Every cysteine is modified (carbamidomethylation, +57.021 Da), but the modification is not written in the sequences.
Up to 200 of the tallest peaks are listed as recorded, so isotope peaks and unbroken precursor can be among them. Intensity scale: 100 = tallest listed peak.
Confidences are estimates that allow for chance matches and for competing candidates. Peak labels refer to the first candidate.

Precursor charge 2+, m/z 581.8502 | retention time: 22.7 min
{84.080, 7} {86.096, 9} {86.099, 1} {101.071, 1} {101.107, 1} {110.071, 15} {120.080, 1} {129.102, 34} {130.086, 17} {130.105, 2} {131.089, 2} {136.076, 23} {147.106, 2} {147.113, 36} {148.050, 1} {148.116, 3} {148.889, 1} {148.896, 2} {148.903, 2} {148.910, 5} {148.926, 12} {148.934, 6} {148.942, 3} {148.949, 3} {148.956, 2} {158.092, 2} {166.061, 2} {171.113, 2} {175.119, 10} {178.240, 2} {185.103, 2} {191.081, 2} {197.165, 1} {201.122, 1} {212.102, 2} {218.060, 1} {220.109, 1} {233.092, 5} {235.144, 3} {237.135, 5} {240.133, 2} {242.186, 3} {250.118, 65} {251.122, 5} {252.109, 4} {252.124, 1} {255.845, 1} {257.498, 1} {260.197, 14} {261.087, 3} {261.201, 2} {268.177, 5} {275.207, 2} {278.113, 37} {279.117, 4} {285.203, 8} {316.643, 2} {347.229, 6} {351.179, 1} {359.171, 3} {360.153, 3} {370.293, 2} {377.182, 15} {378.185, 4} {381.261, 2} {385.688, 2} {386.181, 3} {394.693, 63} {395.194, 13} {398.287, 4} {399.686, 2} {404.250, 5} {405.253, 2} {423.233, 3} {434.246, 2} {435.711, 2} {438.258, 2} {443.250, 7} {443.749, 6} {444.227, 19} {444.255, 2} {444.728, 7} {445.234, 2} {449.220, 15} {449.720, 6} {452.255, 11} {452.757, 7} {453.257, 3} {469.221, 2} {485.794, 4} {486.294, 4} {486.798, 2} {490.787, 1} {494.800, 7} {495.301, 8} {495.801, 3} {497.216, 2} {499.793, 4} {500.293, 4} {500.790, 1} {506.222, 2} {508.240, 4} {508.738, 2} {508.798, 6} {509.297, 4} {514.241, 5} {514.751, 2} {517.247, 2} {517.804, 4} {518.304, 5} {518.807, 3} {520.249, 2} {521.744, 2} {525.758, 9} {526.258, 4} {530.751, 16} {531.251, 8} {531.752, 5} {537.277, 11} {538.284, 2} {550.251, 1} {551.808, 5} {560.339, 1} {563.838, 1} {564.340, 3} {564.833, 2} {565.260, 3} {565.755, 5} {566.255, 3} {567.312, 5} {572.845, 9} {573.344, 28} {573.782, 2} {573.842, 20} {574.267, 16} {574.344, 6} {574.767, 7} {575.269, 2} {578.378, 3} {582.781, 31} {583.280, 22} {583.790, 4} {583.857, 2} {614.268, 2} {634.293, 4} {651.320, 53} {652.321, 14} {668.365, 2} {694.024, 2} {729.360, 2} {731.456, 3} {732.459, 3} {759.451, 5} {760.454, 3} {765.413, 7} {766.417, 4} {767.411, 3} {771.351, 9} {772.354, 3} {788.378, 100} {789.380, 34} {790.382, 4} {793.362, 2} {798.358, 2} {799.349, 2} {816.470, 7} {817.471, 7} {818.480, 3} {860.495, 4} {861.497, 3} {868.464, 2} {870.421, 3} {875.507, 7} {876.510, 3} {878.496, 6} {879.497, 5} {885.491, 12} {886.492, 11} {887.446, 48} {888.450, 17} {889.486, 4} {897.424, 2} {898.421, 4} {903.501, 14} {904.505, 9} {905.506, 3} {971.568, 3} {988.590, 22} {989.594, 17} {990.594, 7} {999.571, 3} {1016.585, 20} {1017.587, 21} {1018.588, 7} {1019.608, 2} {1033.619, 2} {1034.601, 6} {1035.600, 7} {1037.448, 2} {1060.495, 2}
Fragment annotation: 147.11 = y1+ +K; 260.20 = y2+ +L; 347.23 = y3+ +S; 404.25 = y4+ +G; 567.31 = y5+ +Y; 668.37 = y6+ +T; 765.41 = y7+ +P; 878.50 = y8+ +I; 1034.60 = y9+ +R; 517.80 = y9++; 285.20 = b2+ +KR; 398.29 = b3+ +I; 759.45 = b6+ +PTY; 816.47 = b7+ +G; 903.50 = b8+ +S; 452.26 = b8++; 1016.59 = b9+ +L; 508.80 = b9++; 129.10 = y1-H2O+; 130.09 = y1-NH3+; 242.19 = y2-H2O+; 268.18 = b2-NH3+; 381.26 = b3-NH3+; 578.38 = b5-H2O+; 885.49 = b8-H2O+; 443.25 = b8-H2O++; 499.79 = b9-H2O++; 101.11 = a1+; 370.29 = a3+; 731.46 = a6+; 875.51 = a8+; 988.59 = a9+; 572.85 = parent-H2O++; 506.22 = int PTYGS; 84.08 = Imm-K-NH3; 86.10 = Imm-L/I; 136.08 = Imm-Y; 130.11 = y1-H2O+ 13C; 131.09 = y1-NH3+ 13C; 148.12 = y1+ 13C; 261.20 = y2+ 13C; 405.25 = y4+ 13C; 443.75 = b8-H2O++ 13C; 452.76 = b8++ 13C; 453.26 = b8++ 13C2; 500.29 = b9-H2O++ 13C; 500.79 = b9-H2O++ 13C2; 509.30 = b9++ 13C; 518.30 = y9++ 13C; 518.81 = y9++ 13C2; 732.46 = a6+ 13C; 760.45 = b6+ 13C; 766.42 = y7+ 13C; 817.47 = b7+ 13C; 818.48 = b7+ 13C2; 876.51 = a8+ 13C; 879.50 = y8+ 13C; 886.49 = b8-H2O+ 13C; 904.51 = b8+ 13C; 905.51 = b8+ 13C2; 989.59 = a9+ 13C; 990.59 = a9+ 13C2; 1017.59 = b9+ 13C; 1018.59 = b9+ 13C2; 1035.60 = y9+ 13C
Top candidate: KRIPTYGSLK
Estimated confidence: 0.50
Other candidates: KRLPTYGSLK (confidence 0.50)
The I/L forms fit the peaks equally well.

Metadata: The material is from Prevotella intermedia ATCC 25611 = DSM 20706. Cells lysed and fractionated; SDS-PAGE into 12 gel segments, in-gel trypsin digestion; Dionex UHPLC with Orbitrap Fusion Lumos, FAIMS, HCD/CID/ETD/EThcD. Conditions of this sample: strain: ATCC 25611. Proteolytic enzyme: trypsin. Acquisition instrument: Orbitrap Fusion Lumos.